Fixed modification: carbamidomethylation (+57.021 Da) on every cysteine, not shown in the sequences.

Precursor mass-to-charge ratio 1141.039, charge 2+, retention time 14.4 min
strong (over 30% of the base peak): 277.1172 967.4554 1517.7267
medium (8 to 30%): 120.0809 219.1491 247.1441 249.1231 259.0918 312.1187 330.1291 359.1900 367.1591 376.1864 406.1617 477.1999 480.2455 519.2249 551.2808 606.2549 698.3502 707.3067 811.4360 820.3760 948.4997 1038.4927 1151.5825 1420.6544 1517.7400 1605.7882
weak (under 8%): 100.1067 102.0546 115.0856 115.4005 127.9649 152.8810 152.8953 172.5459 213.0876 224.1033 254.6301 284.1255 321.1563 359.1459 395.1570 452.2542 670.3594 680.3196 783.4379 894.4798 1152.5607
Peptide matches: {"VFEEATSPGPDLAFLTSCPDK": 0.99}
Mods: only the fixed ones | Monoisotopic mass: 2280.0620 Da | Explained intensity: 77% | Bond coverage: 12 of 20 | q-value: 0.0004 | Observed mass: 2280.063 Da | Order not shown by the fragments: V1-F2, E4-S7, G9-D11, P19-K21
Fragment matches: 102.0546 imm(E), 120.0809 imm(F), 213.0876 internal PD, 219.1491 a2, 247.1441 b2, 249.1231 internal FE-CO, 259.0918 internal EE, 277.1172 internal FE, 312.1187 internal EEA-H2O, 330.1291 internal EEA, 359.1900 y3, 367.1591 internal PGPD, 376.1864 b3, 406.1617 internal FEE, 477.1999 internal FEEA, 480.2455 internal PGPDL, 519.2249 y4, 551.2808 internal PGPDLA, 606.2549 y5, 707.3067 y6, 820.3760 y7, 967.4554 y8, 1038.4927 y9, 1151.5825 y10, 1420.6544 y13, 1517.7267 y14

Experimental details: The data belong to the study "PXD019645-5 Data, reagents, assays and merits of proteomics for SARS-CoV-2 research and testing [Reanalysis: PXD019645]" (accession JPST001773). Enzymatic digestion was performed using trypsin. Instrument of acquisition: Orbitrap Fusion Lumos.